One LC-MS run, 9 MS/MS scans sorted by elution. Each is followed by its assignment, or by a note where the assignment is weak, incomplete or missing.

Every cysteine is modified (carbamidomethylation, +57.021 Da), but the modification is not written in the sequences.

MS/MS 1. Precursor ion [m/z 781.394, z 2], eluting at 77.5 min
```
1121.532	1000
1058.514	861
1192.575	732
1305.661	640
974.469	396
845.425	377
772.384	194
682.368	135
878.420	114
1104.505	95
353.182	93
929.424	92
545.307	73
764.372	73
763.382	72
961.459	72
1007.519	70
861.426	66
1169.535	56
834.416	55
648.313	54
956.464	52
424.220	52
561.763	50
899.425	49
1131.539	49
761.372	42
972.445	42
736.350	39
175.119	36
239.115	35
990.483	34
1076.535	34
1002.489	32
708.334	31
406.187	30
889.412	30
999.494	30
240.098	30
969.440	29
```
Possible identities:
1) QQLAFEYHQLER: 99%
Explained intensity: 65% | Measured neutral mass: 1560.773 Da | Residues whose order the peaks leave open: Q9-E11
Peak annotations: {"y1": 175.119, "b2-18": 239.115, "b2-17": 240.098, "b3-17": 353.182, "b4-17": 424.220, "y4": 545.307, "y5": 682.368, "parent-18(2+)": 772.384, "y6": 845.425, "y7-18": 956.464, "y7": 974.469, "y8-17": 1104.505, "y8": 1121.532, "y9": 1192.575, "y10": 1305.661}

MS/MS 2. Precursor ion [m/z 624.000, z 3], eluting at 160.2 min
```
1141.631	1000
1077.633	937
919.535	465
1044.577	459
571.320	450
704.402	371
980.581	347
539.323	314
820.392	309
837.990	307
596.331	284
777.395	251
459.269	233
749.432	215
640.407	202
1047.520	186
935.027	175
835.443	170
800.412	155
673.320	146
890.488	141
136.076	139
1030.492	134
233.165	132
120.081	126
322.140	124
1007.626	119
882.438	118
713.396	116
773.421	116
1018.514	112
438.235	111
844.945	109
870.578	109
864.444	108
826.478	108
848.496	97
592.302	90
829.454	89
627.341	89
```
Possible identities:
1) IFSAYFPPKDPVTM[+15.9949]LK: 60%
Measured neutral mass: 1868.978 Da
Peak annotations: {"Imm-F": 120.081, "Imm-Y": 136.076, "a2": 233.165, "internal SAY": 322.140, "internal PPKD": 438.235, "y10(2+)": 571.320, "y6-64": 640.407, "y6": 704.402, "y9-64": 980.581, "y9": 1044.577, "y10-64": 1077.633, "y10": 1141.631}

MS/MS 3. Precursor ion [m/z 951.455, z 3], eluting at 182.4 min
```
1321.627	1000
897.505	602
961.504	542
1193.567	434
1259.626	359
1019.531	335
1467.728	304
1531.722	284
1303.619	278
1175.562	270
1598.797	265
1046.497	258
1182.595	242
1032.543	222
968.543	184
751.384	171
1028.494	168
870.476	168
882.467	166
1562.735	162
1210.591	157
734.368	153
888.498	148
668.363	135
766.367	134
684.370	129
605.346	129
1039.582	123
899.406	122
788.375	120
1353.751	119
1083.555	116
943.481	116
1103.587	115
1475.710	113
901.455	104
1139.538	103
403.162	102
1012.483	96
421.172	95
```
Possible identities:
1) EYQIIDHFFQPGNCAAPLKDDVM[+15.9949]K: 90%
Explained intensity: 62% | Measured neutral mass: 2851.343 Da | Residues whose order the peaks leave open: E1-Q3, I4-F8, P11-G12, N13-C14, P17-K24
Peak annotations: {"b3-18": 403.162, "b3": 421.172, "internal PLKDDV": 668.363, "y14-64(2+)": 734.368, "y14(2+)": 766.367, "y8-64": 897.505, "y8": 961.504, "y9-64": 968.543, "b8-18": 1028.494, "y9": 1032.543, "y10-64": 1039.582, "b8": 1046.497, "y10": 1103.587, "b9-18": 1175.562, "b9": 1193.567, "b10-18": 1303.619, "b10": 1321.627, "y14-64": 1467.728, "b12": 1475.710, "y14": 1531.722}

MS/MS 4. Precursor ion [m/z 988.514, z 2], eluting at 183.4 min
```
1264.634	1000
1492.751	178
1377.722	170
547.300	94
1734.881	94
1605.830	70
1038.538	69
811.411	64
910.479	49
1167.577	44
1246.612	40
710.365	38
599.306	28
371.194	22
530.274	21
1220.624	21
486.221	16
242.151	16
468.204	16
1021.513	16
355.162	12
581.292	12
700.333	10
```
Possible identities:
1) IQELDLPEQVTYPQFR: 99%
Explained intensity: 98% | Measured neutral mass: 1975.013 Da | Residues whose order the peaks leave open: I1-Q2, P13-R16
Peak annotations: {"b2": 242.151, "internal PEQ": 355.162, "b3": 371.194, "internal QELD": 486.221, "y4-17": 530.274, "y4": 547.300, "b5-18": 581.292, "b5": 599.306, "y5": 710.365, "y6": 811.411, "y7": 910.479, "y8-17": 1021.513, "y8": 1038.538, "y9": 1167.577, "y10-18": 1246.612, "y10": 1264.634, "y11": 1377.722, "y12": 1492.751, "y13": 1605.830, "y14": 1734.881}

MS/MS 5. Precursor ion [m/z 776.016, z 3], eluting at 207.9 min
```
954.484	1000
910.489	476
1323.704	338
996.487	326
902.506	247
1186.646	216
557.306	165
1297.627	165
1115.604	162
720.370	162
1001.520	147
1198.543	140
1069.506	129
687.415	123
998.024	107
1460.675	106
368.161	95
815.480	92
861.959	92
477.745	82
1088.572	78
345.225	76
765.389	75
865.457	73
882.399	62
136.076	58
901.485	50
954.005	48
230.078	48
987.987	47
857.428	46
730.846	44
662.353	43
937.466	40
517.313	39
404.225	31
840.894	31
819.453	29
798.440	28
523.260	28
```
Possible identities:
1) FGYMFGYYVEDPHYPDGIR: 99%
Explained intensity: 43% | Measured neutral mass: 2325.026 Da | Residues whose order the peaks leave open: F1-Y3, M4-F5, G6-Y7, P15-D16, G17-R19
Peak annotations: {"Imm-Y": 136.076, "y3": 345.225, "b3": 368.161, "y8(2+)": 477.745, "y5": 557.306, "y6": 720.370, "y12(2+)": 730.846, "y14(2+)": 840.894, "y7": 857.428, "y8": 954.484, "y9": 1069.506, "y10": 1198.543, "y11": 1297.627, "y12": 1460.675}

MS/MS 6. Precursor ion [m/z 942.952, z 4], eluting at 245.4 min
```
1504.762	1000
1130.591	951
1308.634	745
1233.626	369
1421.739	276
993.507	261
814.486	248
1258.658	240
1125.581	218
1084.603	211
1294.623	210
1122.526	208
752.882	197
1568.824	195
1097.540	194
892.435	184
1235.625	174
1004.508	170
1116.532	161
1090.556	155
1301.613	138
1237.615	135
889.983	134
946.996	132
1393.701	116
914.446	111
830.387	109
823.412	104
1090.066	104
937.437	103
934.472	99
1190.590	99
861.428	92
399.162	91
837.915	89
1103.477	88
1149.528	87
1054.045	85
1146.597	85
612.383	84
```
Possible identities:
1) GSGAGSPM[+15.9949]LFVM[+15.9949]QWDRPTWQPVWEDEHQVIPR: 60%
Measured neutral mass: 3767.779 Da
Peak annotations: {"b6-18": 399.162, "y5": 612.383, "y12(2+)": 752.882, "y8": 993.507, "b12-18": 1149.528, "y19(2+)": 1237.615, "y20(2+)": 1301.613, "y10": 1308.634, "y12": 1504.762}

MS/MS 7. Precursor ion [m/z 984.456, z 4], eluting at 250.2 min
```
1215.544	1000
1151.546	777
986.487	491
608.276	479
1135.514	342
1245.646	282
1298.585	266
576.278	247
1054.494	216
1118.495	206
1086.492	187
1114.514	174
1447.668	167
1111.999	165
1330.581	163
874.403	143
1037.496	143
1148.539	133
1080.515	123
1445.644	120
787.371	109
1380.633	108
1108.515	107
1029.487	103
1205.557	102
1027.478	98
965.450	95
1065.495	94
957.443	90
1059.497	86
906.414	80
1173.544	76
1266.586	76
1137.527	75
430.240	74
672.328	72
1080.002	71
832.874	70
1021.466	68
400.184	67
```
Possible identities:
1) TSTGAIFNNAAQVWNHTFYFSSM[+15.9949]KPPM[+15.9949]SGGGGEPTGR: 90%
Explained intensity: 63% | Measured neutral mass: 3933.795 Da | Residues whose order the peaks leave open: T1-I6, N8-V13, W14-H16, T17-F20, S21-M23, P26-M27, G29-E33, P34-R37
Peak annotations: {"b5-18": 400.184, "y4": 430.240, "y13-64(2+)": 576.278, "y13(2+)": 608.276, "y14(2+)": 672.328, "y9": 787.371, "y17(2+)": 832.874, "y10": 874.403, "y11-64": 957.443, "y12-64": 1054.494, "y21-64(2+)": 1080.002, "y30(3+)": 1086.492, "y21(2+)": 1111.999, "y12": 1118.495, "y31(3+)": 1135.514, "y13-64": 1151.546, "y13": 1215.544, "y24-64(2+)": 1298.585, "y24(2+)": 1330.581}

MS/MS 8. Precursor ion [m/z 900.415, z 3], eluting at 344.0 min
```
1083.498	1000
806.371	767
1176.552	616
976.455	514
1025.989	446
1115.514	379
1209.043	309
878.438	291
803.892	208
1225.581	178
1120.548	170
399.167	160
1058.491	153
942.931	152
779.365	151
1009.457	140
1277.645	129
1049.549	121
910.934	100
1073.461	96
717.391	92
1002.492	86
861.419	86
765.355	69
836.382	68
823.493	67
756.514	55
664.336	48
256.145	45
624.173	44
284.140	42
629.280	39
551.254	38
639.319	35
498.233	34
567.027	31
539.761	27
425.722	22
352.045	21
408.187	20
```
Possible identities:
1) SVPWDVMVDM[+15.9949]FLWRDPEEFER: 55%
Measured neutral mass: 2698.223 Da
Peak annotations: {"y6": 806.371, "y14-64(2+)": 910.934, "y14(2+)": 942.931, "y17-64(2+)": 1083.498, "y17(2+)": 1115.514}

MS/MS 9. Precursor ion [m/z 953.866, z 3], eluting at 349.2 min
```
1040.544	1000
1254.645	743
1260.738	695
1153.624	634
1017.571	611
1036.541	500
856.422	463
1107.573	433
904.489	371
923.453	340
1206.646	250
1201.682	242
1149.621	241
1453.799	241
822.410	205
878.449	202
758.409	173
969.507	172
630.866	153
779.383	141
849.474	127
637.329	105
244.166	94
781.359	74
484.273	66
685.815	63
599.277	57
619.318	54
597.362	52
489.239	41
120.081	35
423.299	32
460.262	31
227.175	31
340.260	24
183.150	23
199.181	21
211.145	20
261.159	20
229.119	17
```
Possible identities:
1) IFETEHVIAILDAFPAVEGHSLLIPK: 90%
Explained intensity: 37% | Measured neutral mass: 2858.576 Da | Residues whose order the peaks leave open: I1-F2, E3-V7, L11-F14, P15-I24, P25-K26
Peak annotations: {"Imm-F": 120.081, "y2": 244.166, "b2": 261.159, "internal LLI": 340.260, "y12(2+)": 630.866, "b7": 856.422, "b8": 969.507, "b9": 1040.544, "b10": 1153.624, "y12": 1260.738}

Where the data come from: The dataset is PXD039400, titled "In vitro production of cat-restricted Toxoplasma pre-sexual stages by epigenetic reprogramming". The study's record names Homo sapiens and Toxoplasma gondii RH. The sample: strain: RH AP2XII-1 mAID / AP2XI-2 mAID; material: infected human foreskin fibroblast cells; genotype: AP2XII-1 and AP2XI-2 conditional double knockdown (auxin-inducible degron); treatment: indole-3-acetic acid (AP2 depletion); time: 48 h; medium: DMEM with 10% fetal bovine serum. The enzyme used for digestion was trypsin. MS instrument: Q Exactive HF.